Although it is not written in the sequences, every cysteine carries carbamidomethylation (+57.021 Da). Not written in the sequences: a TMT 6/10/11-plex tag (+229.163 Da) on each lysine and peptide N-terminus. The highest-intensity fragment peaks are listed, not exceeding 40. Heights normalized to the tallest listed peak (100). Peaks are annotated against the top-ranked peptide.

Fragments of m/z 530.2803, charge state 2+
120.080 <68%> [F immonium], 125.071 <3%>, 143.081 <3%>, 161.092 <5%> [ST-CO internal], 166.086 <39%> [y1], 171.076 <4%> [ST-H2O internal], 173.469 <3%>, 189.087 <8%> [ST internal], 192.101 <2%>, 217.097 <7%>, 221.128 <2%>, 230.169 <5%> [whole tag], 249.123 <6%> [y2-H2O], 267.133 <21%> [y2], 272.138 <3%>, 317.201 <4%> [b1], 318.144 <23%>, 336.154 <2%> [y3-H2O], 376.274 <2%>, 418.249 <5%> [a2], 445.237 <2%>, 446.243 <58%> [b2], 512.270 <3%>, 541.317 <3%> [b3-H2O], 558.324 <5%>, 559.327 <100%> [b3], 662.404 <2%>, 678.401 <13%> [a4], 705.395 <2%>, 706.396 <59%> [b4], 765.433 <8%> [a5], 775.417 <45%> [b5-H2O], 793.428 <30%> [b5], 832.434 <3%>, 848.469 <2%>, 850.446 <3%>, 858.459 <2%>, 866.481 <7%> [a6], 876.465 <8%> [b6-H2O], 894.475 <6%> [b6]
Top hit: SEIFSTF
Assignment confidence: 0.99
Calculated mass: 1058.5487 Da
Precursor mass error: -2.5 ppm
Intensity explained: 88%
Cleavages seen: 6 of 6
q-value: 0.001
Organism: Chaetomium thermophilum
Neutral mass: 1058.546 Da

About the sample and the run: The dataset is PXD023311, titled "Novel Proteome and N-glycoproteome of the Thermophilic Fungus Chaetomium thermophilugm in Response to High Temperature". The sample was prepared from Thermochaetoides thermophila. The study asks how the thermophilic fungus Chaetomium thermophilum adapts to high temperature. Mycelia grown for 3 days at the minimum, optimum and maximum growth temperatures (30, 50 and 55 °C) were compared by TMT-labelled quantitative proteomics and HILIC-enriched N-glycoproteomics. Sample details: strain: CGMCC 3.17990; material: mycelium; medium: CCM medium; time: 3 days growth; temperature: 30, 50 and 55 °C mixed in one TMT set; fraction: 2. Peptides were produced with trypsin as the protease. MS2 spectra: HCD, acquired on Q Exactive Plus.